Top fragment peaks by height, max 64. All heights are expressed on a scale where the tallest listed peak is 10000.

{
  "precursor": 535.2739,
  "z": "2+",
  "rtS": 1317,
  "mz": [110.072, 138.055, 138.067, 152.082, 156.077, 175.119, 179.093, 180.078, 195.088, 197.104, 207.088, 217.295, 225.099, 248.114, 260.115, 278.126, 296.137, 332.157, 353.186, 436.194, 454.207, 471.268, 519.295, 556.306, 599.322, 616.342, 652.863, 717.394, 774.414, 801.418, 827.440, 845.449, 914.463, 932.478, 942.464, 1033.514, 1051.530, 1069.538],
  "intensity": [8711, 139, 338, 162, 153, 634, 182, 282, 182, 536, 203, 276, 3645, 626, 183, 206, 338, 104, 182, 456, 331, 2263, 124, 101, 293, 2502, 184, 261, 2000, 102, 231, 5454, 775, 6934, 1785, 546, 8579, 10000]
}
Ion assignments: 175.12 (y1), 519.30 (y5), 616.34 (y6), 717.39 (y7), 774.41 (y8), 845.45 (y9), 932.48 (y10), 225.10 (b2), 296.14 (b3), 454.21 (b5), 332.16 (y3-NH3), 599.32 (y6-NH3), 827.44 (y9-H2O), 914.46 (y10-H2O), 207.09 (b2-H2O), 278.13 (b3-H2O), 436.19 (b5-H2O), 197.10 (a2), 1069.54 (prec), 110.07 (imm. H)
Candidates:
#1 HSAGTPGLSSR (prob. 0.99)
PTMs: none | Chemical formula: C43H72N16O16 | Calculated monoisotopic mass: 1068.5312 Da | Precursor error: +1.9 ppm | Share of listed intensity explained: 73% | Backbone bonds with an ion: 7 of 10 | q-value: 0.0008 | Stretches of unproven order: G7-S10

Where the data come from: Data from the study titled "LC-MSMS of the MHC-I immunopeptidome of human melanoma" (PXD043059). Source organism: Homo sapiens. Recorded for this sample: extract: MHC class I immunoprecipitated peptides. Undigested sample; no protease applied. For these measurements the instrument was orbitrap.